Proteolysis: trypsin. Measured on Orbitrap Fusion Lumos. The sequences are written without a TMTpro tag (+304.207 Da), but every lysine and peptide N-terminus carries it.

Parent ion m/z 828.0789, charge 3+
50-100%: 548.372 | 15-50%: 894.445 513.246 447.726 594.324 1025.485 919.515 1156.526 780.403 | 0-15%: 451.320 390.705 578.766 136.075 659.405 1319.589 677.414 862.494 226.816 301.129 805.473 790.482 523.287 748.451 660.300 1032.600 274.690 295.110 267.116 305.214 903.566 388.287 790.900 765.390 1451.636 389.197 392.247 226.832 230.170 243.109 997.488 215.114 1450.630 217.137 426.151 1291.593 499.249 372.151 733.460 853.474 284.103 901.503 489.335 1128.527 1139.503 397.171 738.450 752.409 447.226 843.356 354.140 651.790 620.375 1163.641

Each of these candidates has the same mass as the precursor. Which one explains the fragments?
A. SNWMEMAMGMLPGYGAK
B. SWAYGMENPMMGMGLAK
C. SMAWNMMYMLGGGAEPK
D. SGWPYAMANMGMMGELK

C - SMAWNMMYMLGGGAEPK. b and y ion matches: 2 for A, 2 for B, 19 for C and 2 for D.

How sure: almost certain, 99%
Marked peaks: imm Y (136.075), GGGA internal (243.109), MY-CO internal (267.116), y2++ (274.690), MY internal (295.110), WN internal (301.129), tag ion (305.214), b1+ (392.247), MMY internal (426.151), y1+ (451.320), b2+ (523.287), y2+ (548.372), b3+ (594.324), y3-H2O+ (659.405), y3+ (677.414), y4+ (748.451), a4+ (752.409), b4+ (780.403), y5+ (805.473), y6+ (862.494), b5+ (894.445), y7-H2O+ (901.503), y7+ (919.515), a6+ (997.488), b6+ (1025.485), y8+ (1032.600), a7+ (1128.527), b7-NH3+ (1139.503), b7+ (1156.526), y9+ (1163.641), a8+ (1291.593), b8+ (1319.589), b9+ (1450.630), b9+ isotope (1451.636)